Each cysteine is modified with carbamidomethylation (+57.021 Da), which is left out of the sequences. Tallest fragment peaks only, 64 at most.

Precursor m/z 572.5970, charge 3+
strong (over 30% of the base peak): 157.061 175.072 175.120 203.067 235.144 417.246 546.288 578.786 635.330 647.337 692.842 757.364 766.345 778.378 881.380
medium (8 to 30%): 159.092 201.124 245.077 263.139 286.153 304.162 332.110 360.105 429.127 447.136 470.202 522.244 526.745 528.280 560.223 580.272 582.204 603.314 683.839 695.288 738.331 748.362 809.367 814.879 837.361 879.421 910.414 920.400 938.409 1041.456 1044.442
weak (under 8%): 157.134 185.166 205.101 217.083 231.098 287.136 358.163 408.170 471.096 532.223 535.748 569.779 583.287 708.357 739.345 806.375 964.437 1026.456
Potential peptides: no peptide assigned
Neutral mass: 1714.769 Da

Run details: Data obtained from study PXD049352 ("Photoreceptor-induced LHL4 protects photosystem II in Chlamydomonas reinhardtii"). The sample was taken from Chlamydomonas reinhardtii. The protein sample was treated with trypsin for digestion. Which instrument? Orbitrap Exploris 480.